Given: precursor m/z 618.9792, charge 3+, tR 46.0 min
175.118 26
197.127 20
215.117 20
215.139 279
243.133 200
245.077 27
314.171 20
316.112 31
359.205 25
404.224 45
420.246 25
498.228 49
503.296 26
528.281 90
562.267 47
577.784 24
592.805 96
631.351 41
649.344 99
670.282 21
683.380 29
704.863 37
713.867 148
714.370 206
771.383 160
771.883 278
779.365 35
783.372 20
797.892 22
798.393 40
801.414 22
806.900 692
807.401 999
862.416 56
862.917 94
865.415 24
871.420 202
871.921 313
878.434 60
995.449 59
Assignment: LEADELESERGPAVSPR
Confidence in the match: 99%
Modifications: none
Elemental formula: C77H127N23O30
Precursor error: +2.1 ppm
Intensity explained: 89%
Bond coverage: 11 of 16
Taxon: Toxoplasma gondii
Neutral mass: 1853.916 Da
Stretches of unproven order: S8-E9, G11-V14, S15-P16
Annotated peaks: y1 (175.118) | a2 (215.139) | b2 (243.133) | DE internal (245.077) | b3 (314.171) | EAD internal (316.112) | y3 (359.205) | y8++ (420.246) | y10++ (528.281) | y11++ (592.805) | y12++ (649.344) | y7 (683.380) | y13-H2O++ (704.863) | y13++ (713.867) | y13++ isotope (714.370) | y14++ (771.383) | y14++ isotope (771.883) | b15-H2O++ (783.372) | y15-H2O++ (797.892) | y15-NH3++ (798.393) | y15++ (806.900) | y15++ isotope (807.401) | y16-H2O++ (862.416) | y16-NH3++ (862.917) | y16++ (871.420) | y16++ isotope (871.921)

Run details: This one is from Toxoplasma gondii ME49. Sample details: strain: ME49; extract: in-gel tryptic digest. The protein sample was treated with trypsin for digestion. These spectra were measured on Orbitrap Eclipse.